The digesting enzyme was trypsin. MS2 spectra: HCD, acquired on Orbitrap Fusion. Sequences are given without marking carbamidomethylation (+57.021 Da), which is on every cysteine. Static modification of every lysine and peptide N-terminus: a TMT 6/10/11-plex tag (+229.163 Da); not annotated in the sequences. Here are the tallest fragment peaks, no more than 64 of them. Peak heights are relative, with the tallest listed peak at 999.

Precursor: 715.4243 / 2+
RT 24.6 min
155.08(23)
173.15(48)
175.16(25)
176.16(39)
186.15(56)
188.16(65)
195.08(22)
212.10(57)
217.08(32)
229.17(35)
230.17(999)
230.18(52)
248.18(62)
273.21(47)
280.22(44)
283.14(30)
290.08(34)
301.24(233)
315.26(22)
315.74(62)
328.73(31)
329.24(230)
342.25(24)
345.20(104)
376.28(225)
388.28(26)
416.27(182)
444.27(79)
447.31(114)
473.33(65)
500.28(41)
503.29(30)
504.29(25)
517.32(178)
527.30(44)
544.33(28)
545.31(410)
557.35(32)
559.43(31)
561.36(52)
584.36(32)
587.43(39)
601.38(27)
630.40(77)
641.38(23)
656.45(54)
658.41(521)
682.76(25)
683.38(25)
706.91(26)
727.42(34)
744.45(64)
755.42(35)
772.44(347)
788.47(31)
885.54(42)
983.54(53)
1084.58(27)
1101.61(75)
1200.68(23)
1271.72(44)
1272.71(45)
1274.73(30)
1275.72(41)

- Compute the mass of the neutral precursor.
  With 1.00728 as the proton mass, (m/z − 1.00728) × 2 = 1428.834 Da.

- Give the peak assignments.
  212.10 (int. NP), 217.08 (int. SE), 230.17 (whole tag), 283.14 (int. PNA), 301.24 (a1), 329.24 (b1), 376.28 (y1), 388.28 (a2), 416.27 (b2), 447.31 (y2), 517.32 (a3), 527.30 (b3-H2O), 544.33 (y3-NH3), 545.31 (b3), 561.36 (y3), 641.38 (y4-NH3), 706.91 (precursor-NH3++), 744.45 (a5), 772.44 (b5), 885.54 (y6), 983.54 (b7), 1084.58 (y8-NH3), 1101.61 (y8)

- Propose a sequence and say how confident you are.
  - VSELNPNAK (very strong)